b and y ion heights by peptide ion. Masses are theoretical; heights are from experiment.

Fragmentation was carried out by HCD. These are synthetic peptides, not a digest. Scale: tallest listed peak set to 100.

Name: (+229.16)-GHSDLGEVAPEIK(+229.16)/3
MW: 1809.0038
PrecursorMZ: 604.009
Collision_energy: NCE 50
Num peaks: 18
212.629 32 b2 2+
256.145 16 b3 2+
287.192 21 b1
313.658 100 b4 2+
370.200 5 b5 2+
376.276 41 y1
398.711 21 b6 2+
424.251 38 b2
463.232 1 b7 2+
489.360 29 y2
511.283 10 b3
618.402 17 y3
626.310 70 b4
715.455 10 y4
739.394 7 b5
786.492 1 y5
796.415 13 b6
925.458 5 b7

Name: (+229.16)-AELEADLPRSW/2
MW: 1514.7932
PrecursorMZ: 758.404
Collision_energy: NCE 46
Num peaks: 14
205.097 15 y1
292.129 8 y2
301.207 32 b1
430.250 70 b2
448.230 5 y3
543.334 32 b3
545.283 24 y4
658.367 62 y5
672.377 53 b4
743.414 21 b5
844.431 8 y7
858.441 100 b6
971.525 4 b7
1086.558 4 y9

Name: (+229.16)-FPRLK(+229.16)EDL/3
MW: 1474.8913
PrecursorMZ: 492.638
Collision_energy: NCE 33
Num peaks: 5
132.102 25 y1
247.129 25 y2
315.700 50 b3 2+
377.239 100 b1
550.337 75 y7 2+

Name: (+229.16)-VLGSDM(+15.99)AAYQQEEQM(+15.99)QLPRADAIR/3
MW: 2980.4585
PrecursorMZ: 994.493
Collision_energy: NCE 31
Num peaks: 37
175.119 45 y1
288.203 3 y2
329.239 55 b1
359.240 100 y3
399.733 11 y7 2+
442.323 29 b2
456.275 6 y8 2+
474.267 5 y4
499.344 9 b3
520.304 5 y9 2+
545.304 7 y5
586.376 6 b4
593.822 2 y10 2+
657.851 14 y11 2+
701.405 39 y6
722.372 9 y12 2+
786.894 2 y13 2+
798.458 3 y7
848.439 4 b6
850.923 2 y14 2+
919.476 7 b7
990.513 19 b8
1032.002 3 y17 2+
1067.521 7 y18 2+
1141.039 7 y19 2+
1153.576 8 b9
1198.552 1 y20 2+
1242.068 1 y21 2+
1254.607 2 b20 2+
1270.579 5 y22 2+
1281.635 13 b10
1312.120 11 b21 2+
1327.121 6 y23 2+
1347.639 1 b22 2+
1409.693 2 b11
1538.736 3 b12
1667.778 3 b13

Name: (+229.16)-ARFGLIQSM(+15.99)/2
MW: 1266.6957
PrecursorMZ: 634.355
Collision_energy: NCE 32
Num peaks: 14
166.053 31 y1
253.085 37 y2
301.207 3 b1
381.144 5 y3
387.745 14 b5 2+
444.287 26 b6 2+
457.308 7 b2
508.316 100 b7 2+
551.832 50 b8 2+
661.398 3 b4
774.482 24 b5
887.566 43 b6
1015.625 35 b7
1102.657 8 b8

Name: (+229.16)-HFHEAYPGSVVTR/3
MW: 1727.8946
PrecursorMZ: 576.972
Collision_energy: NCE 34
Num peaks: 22
175.119 5 y1
276.167 2 y2
326.182 28 b3 2+
358.208 24 y7 2+
367.229 10 b1
375.235 3 y3
390.703 75 b4 2+
426.222 100 b5 2+
439.740 1 y8 2+
474.303 3 y4
507.753 11 b6 2+
514.298 17 b2
561.336 5 y5
618.357 17 y6
651.356 6 b3
715.410 78 y7
780.399 4 b4
851.436 8 b5
878.473 13 y8
949.510 10 y9
1014.500 5 b6
1078.553 5 y10

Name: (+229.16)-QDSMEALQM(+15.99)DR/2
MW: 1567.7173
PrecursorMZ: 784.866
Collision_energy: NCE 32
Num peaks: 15
175.119 100 y1
290.146 17 y2
358.229 44 b1
473.256 100 b2
560.288 17 b3
691.328 22 b4
749.361 17 y6
820.371 61 b5
878.404 6 y7
891.408 67 b6
1004.492 50 b7
1096.476 28 y9
1132.551 28 b8
1211.503 17 y10
1394.613 17 b10

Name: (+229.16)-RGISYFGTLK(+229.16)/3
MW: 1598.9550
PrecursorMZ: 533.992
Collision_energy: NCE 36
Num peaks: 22
193.639 3 b1 2+
222.150 5 b2 2+
245.184 5 y2 2+
322.208 20 b4 2+
376.276 100 y1
386.271 5 b1
403.740 31 b5 2+
477.274 29 b6 2+
489.360 60 y2
505.785 30 b7 2+
556.309 18 b8 2+
590.407 31 y3
612.851 8 b9 2+
643.409 8 b4
647.429 80 y4
794.497 26 y5
806.472 22 b5
953.541 6 b6
957.561 4 y6
1010.562 11 b7
1111.610 7 b8
1224.694 3 b9

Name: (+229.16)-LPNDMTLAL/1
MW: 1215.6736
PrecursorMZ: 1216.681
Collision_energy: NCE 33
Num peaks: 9
343.254 100 b1
440.307 3 b2
554.350 9 b3
669.377 89 b4
800.417 26 b5
874.434 16 y8
901.465 44 b6
1014.549 33 b7
1085.586 25 b8

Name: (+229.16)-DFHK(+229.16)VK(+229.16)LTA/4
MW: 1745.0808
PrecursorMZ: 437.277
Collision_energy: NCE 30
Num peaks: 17
191.103 16 y2
304.187 4 y3
315.166 68 b3 2+
329.532 100 b4 3+
345.197 76 b1
362.555 45 b5 3+
418.948 6 y7 3+
467.971 37 y8 3+
481.641 98 b6 3+
492.266 27 b2
493.795 19 b4 2+
519.336 31 b7 3+
543.329 3 b5 2+
553.018 3 b8 3+
559.389 26 y6 2+
661.445 12 y4
760.513 10 y5

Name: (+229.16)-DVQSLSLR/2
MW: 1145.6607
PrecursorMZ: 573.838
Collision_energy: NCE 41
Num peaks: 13
175.119 100 y1
288.203 10 y2
345.197 67 b1
375.235 9 y3
444.266 35 b2
488.319 7 y4
572.324 62 b3
575.351 13 y5
659.356 78 b4
703.410 15 y6
772.440 26 b5
802.478 72 y7
859.472 25 b6

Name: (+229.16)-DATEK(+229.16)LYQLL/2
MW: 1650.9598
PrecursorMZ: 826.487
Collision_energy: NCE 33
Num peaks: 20
132.102 2 y1
245.186 2 y2
345.197 17 b1
373.245 2 y3
416.234 6 b2
502.295 12 b5 2+
517.282 3 b3
558.837 21 b6 2+
640.369 40 b7 2+
646.325 6 b4
649.392 3 y5
704.398 100 b8 2+
760.940 57 b9 2+
1003.582 3 b5
1006.650 3 y6
1116.667 3 b6
1135.692 2 y7
1236.740 2 y8
1279.730 3 b7
1307.777 4 y9